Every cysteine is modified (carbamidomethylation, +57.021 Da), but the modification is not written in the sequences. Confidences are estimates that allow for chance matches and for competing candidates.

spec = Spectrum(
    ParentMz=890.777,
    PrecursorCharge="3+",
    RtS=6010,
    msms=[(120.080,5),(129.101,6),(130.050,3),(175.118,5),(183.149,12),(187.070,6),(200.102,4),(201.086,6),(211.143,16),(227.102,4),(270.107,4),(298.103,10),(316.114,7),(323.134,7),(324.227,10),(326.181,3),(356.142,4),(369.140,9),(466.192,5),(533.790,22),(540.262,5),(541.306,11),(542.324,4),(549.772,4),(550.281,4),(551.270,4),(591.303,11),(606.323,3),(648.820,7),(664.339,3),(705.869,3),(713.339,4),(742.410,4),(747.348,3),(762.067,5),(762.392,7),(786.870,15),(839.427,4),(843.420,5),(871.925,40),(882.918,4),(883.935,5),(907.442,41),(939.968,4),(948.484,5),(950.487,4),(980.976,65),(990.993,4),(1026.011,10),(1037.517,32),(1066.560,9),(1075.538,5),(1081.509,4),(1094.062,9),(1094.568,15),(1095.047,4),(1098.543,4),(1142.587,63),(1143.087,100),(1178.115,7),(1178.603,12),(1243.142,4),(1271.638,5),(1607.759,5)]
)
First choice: EGEAPLLFAGLFEDDASPGGRPPATR, 99%
Modifications: none
Calculated monoisotopic mass: 2669.3085 Da
Bond coverage: 16 of 25
Protein match: ACR, COG2135 domain-containing protein (TGME49_251490, A0A125YTL9)
Position in protein: 312-337
Precursor neutral mass: 2669.309 Da
Order taken from the database: E1-G2, A16-R21, P22-T25
Interpreted peaks: imm(F) (120.080); y1+ (175.118); internal PL-CO (183.149); b2+ (187.070); internal EA (201.086); internal PL (211.143); b3-H2O+ (298.103); b3+ (316.114); internal PLL (324.227); b4-H2O+ (369.140); b5-H2O+ (466.192); y11++ (533.790); y5+ (541.306); y12++ (591.303); y13++ (648.820); y14++ (713.339); y15++ (786.870); b8-H2O+ (839.427); y16++ (843.420); y17++ (871.925); y18++ (907.442); y19++ (980.976); y20++ (1037.517); y21++ (1094.062); y21++ 13C (1094.568); y22++ (1142.587); y22++ 13C (1143.087); y23++ (1178.115)

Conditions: Sampled organism(s): Toxoplasma gondii ME49. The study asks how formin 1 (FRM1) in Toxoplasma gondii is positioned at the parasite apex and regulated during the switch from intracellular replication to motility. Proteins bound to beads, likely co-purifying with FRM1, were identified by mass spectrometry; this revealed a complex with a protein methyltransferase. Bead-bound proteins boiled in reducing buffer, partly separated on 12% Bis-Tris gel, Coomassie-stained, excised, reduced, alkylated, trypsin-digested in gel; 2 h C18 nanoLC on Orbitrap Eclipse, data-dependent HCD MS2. Protein digestion was performed with trypsin. Instrument for these spectra: Orbitrap Eclipse.